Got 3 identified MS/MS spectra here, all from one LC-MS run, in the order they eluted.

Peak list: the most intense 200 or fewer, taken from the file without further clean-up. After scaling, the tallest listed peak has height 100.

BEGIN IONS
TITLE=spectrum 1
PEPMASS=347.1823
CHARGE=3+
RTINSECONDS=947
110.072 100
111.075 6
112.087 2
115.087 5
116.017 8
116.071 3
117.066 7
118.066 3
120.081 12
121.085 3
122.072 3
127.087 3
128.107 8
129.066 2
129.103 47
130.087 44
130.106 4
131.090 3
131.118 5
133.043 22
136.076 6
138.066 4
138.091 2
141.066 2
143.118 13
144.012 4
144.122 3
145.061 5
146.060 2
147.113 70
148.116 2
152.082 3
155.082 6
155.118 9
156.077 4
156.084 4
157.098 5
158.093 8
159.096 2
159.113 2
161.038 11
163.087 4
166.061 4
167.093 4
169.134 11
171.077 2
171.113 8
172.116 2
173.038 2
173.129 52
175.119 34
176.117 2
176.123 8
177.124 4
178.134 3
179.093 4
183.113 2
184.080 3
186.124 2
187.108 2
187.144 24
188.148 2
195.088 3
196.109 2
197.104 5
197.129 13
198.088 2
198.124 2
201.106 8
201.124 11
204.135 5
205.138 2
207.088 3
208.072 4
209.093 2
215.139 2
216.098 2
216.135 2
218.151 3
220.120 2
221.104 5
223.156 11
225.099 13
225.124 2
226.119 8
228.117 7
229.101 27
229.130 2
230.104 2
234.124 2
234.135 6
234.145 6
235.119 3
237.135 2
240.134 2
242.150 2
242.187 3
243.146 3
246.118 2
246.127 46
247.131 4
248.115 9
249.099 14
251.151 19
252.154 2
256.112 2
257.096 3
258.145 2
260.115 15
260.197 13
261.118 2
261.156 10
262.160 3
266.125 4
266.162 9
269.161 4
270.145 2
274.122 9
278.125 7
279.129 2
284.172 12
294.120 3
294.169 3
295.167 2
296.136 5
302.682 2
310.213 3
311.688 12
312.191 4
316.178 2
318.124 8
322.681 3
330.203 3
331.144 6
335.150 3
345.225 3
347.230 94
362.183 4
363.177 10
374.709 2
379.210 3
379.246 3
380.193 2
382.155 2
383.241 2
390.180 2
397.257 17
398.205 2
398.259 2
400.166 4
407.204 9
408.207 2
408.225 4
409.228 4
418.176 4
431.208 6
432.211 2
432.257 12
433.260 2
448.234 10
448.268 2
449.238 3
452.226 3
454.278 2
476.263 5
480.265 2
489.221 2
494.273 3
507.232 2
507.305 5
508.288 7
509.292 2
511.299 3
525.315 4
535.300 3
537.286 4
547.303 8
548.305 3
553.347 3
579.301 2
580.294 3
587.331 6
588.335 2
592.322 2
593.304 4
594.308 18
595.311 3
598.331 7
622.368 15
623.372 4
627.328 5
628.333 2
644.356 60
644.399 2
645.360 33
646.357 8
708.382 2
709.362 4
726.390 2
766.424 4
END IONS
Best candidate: C[Carbamidomethyl]LGSPQHLK - 90%
Calculated mass: 1038.5280 Da | Bonds covered: 7 of 8 | Neutral mass: 1038.525 Da
Fragment matches: 110.07 [Imm-H] | 111.08 [Imm-H 13C] | 129.10 [y1-H2O] | 130.09 [y1-NH3] | 130.11 [y1-H2O 13C] | 131.09 [y1-NH3 13C] | 133.04 [a1] | 147.11 [y1] | 148.12 [y1 13C] | 242.19 [y2-H2O] | 246.13 [a2] | 247.13 [a2 13C] | 256.11 [b2-H2O] | 260.20 [y2] | 274.12 [b2] | 311.69 [y5++] | 312.19 [y5++ 13C] | 331.14 [b3] | 363.18 [internal PQH] | 374.71 [y7-H2O++] | 379.21 [internal QHL] | 379.25 [y3-H2O] | 390.18 [a4] | 397.26 [y3] | 398.26 [y3 13C] | 400.17 [b4-H2O] | 418.18 [b4] | 476.26 [internal PQHL] | 507.31 [y4-H2O] | 508.29 [y4-NH3] | 509.29 [y4-NH3 13C] | 525.32 [y4] | 622.37 [y5] | 623.37 [y5 13C] | 766.42 [y7]
Probable co-eluting peptide: VASHPVLC[Carbamidomethyl]R [z=3] - 171.11 [b2] | 175.12 [y1] | 258.15 [b3] | 335.15 [y2] | 448.23 [y3] | 547.30 [y4] | 644.36 [y5]

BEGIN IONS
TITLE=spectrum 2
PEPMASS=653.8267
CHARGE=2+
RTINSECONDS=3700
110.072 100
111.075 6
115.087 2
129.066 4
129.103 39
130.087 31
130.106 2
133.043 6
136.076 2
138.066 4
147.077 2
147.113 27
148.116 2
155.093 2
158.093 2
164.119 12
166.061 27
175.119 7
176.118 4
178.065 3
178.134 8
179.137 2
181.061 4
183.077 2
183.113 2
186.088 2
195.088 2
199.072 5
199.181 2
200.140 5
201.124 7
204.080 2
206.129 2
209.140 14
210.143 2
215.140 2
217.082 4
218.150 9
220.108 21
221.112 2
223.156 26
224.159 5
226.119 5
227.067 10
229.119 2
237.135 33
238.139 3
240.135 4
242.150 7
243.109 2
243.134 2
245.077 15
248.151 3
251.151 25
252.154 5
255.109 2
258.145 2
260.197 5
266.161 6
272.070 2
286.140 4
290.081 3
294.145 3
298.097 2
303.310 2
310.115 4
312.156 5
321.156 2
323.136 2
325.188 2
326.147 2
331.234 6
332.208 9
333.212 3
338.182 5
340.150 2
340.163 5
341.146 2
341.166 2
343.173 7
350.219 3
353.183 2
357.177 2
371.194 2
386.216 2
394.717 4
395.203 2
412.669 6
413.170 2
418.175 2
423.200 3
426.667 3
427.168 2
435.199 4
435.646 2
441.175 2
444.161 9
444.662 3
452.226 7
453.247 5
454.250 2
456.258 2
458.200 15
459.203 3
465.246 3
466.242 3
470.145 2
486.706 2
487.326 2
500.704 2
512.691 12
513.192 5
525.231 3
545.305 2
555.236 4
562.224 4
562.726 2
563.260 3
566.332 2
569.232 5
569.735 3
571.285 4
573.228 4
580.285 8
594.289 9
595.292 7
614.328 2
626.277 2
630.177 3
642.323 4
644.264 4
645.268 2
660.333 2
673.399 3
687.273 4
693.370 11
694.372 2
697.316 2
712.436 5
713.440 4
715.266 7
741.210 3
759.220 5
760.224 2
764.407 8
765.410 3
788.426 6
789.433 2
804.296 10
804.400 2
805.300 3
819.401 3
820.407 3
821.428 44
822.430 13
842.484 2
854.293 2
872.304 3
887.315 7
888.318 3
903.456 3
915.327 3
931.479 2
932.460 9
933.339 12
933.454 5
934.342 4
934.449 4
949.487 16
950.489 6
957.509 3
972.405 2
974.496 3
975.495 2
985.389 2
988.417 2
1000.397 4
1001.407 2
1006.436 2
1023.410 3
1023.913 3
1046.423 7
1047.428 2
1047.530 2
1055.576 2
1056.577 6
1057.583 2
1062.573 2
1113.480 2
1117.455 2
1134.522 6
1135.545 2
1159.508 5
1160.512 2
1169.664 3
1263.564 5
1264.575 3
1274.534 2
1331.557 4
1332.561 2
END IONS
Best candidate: EDIQGALQNYR - 99%
Calculated mass: 1305.6313 Da | Bonds covered: 9 of 10 | From protein: Epidermal growth factor receptor kinase substrate 8-like protein 1 (Eps8l1, Q8R5F8) | Residues: 149-159 | Neutral mass: 1305.639 Da
Fragment matches: 136.08 [Imm-Y] | 158.09 [y1-NH3] | 175.12 [y1] | 217.08 [a2] | 227.07 [b2-H2O] | 245.08 [b2] | 321.16 [y2-NH3] | 338.18 [y2] | 340.15 [b3-H2O] | 435.20 [y3-NH3] | 452.23 [y3] | 525.23 [b5-H2O] | 563.26 [y4-NH3] | 580.29 [y4] | 693.37 [y5] | 694.37 [y5 13C] | 764.41 [y6] | 765.41 [y6 13C] | 804.40 [y7-NH3] | 821.43 [y7] | 822.43 [y7 13C] | 932.46 [y8-NH3] | 949.49 [y8] | 950.49 [y8 13C] | 1062.57 [y9]
Probable co-eluting peptide: HLVDEPQNLIK [z=2] - 147.11 [y1] | 251.15 [b2] | 260.20 [y2] | 350.22 [b3] | 465.25 [b4] | 487.33 [y4] | 594.29 [b5] | 712.44 [y6] | 819.40 [b7] | 1055.58 [y9]

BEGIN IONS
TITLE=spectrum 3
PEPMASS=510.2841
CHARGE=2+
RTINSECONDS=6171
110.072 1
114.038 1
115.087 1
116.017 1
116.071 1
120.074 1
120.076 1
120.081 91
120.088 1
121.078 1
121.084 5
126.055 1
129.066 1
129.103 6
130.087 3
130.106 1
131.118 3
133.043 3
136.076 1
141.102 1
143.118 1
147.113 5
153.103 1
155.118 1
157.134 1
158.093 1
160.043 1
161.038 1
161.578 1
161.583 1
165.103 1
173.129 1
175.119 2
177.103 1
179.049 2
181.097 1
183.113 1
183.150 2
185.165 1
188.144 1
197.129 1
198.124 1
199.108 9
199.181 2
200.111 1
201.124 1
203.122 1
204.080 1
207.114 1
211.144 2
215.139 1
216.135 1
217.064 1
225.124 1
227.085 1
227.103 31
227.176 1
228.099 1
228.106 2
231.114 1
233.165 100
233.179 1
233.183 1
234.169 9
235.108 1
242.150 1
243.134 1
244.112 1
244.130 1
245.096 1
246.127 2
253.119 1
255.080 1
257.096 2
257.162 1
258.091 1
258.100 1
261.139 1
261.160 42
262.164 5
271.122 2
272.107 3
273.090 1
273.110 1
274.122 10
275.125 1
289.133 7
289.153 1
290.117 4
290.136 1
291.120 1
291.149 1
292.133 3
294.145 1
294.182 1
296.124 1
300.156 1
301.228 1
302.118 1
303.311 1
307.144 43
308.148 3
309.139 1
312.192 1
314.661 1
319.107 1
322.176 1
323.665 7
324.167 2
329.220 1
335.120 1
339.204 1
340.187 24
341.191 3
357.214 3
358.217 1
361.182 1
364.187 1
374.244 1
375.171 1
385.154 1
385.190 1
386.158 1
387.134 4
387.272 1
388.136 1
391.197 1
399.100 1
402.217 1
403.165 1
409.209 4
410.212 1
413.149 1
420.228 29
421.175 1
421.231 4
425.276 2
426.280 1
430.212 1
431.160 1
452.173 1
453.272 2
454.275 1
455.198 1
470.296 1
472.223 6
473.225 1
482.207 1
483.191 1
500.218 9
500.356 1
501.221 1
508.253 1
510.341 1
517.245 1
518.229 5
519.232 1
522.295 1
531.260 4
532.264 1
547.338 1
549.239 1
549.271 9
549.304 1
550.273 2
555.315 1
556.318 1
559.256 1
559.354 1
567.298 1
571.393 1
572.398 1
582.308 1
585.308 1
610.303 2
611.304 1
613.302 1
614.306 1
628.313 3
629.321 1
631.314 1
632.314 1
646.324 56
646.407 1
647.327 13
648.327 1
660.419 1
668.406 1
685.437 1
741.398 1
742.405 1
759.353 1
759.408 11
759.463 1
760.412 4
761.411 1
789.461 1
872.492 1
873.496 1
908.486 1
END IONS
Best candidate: FLIPELC[Carbamidomethyl]K - 99%
Calculated mass: 1018.5521 Da | Bonds covered: 7 of 7 | From protein: Methylthioribulose-1-phosphate dehydratase (Apip, Q9WVQ5) | Residues: 25-32 | Neutral mass: 1018.554 Da
Fragment matches: 120.08 [Imm-F] | 121.08 [Imm-F 13C] | 129.10 [y1-H2O] | 130.09 [y1-NH3] | 130.11 [y1-H2O 13C] | 133.04 [Imm-C(cam)] | 147.11 [y1] | 183.15 [internal IP-CO] | 199.11 [internal PE-CO] | 199.18 [internal LI-CO] | 200.11 [internal PE-CO 13C] | 211.14 [internal IP] | 215.14 [internal EL-CO] | 225.12 [internal EL-H2O] | 227.10 [internal PE] | 227.18 [internal LI] | 228.11 [internal PE 13C] | 233.17 [a2] | 234.17 [a2 13C] | 243.13 [internal EL] | 246.13 [internal LC[Carbamidomethyl]-CO] | 261.16 [b2] | 262.16 [b2 13C] | 274.12 [internal LC[Carbamidomethyl]] | 275.13 [internal LC[Carbamidomethyl] 13C] | 289.13 [y2-H2O] | 290.12 [y2-NH3] | 290.14 [y2-H2O 13C] | 291.12 [y2-NH3 13C] | 307.14 [y2] | 308.15 [y2 13C] | 314.66 [y5-H2O++] | 322.18 [internal IPE-H2O] | 323.67 [y5++] | 324.17 [y5++ 13C] | 340.19 [internal IPE] | 341.19 [internal IPE 13C] | 374.24 [b3] | 385.15 [internal ELC[Carbamidomethyl]-H2O] | 386.16 [internal ELC[Carbamidomethyl]-H2O 13C] | 402.22 [y3-H2O] | 403.17 [internal ELC[Carbamidomethyl]] | 420.23 [y3] | 421.23 [y3 13C] | 453.27 [internal LIPE] | 454.28 [internal LIPE 13C] | 500.22 [internal PELC[Carbamidomethyl]] | 501.22 [internal PELC[Carbamidomethyl] 13C] | 531.26 [y4-H2O] | 532.26 [y4-H2O 13C] | 549.27 [y4] | 550.27 [y4 13C] | 628.31 [y5-H2O] | 629.32 [y5-H2O 13C] | 646.32 [y5] | 647.33 [y5 13C] | 648.33 [y5 13C2] | 741.40 [y6-H2O] | 742.41 [y6-H2O 13C] | 759.41 [y6] | 760.41 [y6 13C] | 761.41 [y6 13C2] | 872.49 [y7] | 873.50 [y7 13C]

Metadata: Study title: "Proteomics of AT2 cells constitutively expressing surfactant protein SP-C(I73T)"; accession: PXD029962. The biological material was derived from Mus musculus. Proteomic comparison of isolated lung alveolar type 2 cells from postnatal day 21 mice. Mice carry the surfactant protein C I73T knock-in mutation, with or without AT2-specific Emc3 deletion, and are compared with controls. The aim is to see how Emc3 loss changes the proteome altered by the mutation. Sample details: strain: C57BL/6J; material: isolated lung alveolar type 2 cells; genotype: Sftpc I73T knock-in with Emc3 deletion in AT2 cells (I73T/CreERT;Emc3 flox/flox). Protease: trypsin. Fragment spectra were generated by HCD and measured on Q Exactive HF.